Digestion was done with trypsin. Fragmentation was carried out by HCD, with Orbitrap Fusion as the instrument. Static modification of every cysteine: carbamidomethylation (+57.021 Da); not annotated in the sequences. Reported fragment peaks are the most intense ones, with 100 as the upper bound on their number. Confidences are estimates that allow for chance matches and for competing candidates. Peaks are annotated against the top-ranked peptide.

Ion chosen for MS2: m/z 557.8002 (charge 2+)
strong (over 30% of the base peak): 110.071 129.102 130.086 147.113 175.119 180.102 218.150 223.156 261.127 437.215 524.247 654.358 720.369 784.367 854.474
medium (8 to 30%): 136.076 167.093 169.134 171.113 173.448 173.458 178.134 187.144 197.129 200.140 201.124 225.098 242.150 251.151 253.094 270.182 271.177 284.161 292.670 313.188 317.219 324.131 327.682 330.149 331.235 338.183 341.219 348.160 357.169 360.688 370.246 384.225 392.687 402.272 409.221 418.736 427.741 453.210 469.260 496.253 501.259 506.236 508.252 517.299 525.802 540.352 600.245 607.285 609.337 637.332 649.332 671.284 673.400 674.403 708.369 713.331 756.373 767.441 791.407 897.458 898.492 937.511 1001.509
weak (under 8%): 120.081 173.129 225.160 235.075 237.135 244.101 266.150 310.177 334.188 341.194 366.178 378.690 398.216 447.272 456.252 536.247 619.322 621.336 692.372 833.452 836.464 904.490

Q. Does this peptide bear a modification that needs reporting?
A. Yes, as follows: oxidation on M2.

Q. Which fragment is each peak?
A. y(1) 147.113, y(2) 218.150, y(3) 331.235, y(4) 402.272, y(5) 517.299, y(6) 654.358, y(6) 2+ 327.682, y(7) 767.441, y(7) 2+ 384.225, y(8) 854.474, y(8) 2+ 427.741, y(9) 1001.509, y(9) 2+ 501.259, b(2) 261.127, b(3) 348.160, b(6) 713.331, b(6) 2+ 357.169, b(7) 784.367, b(7) 2+ 392.687, b(8) 897.458, y(1)-H2O 129.102, y(1)-NH3 130.086, y(2)-H2O 200.140, y(2)-NH3 201.124, y(6)-NH3 637.332, y(8)-H2O 836.464, y(8)-H2O 2+ 418.736, y(9)-CH4SO 937.511, y(9)-CH4SO 2+ 469.260, b(2)-CH4SO 197.129, b(3)-CH4SO 284.161, b(3)-H2O 330.149, b(6)-CH4SO 649.332, b(7)-CH4SO 720.369, b(8)-CH4SO 833.452, b(9)-CH4SO 904.490, a(7) 756.373, prec-CH4SO 2+ 525.802, int HDA 324.131, int SLH 338.183, int LHD 366.178, int LHDA 437.215, int SLHD 453.210, H immonium 110.071

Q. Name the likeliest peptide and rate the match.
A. IM[+15.9949]SLHDAIAK (prob. 0.99)

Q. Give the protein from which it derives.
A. Glutaconate CoA-transferase subunit A (gctA, D5RC25), residues 4 to 13.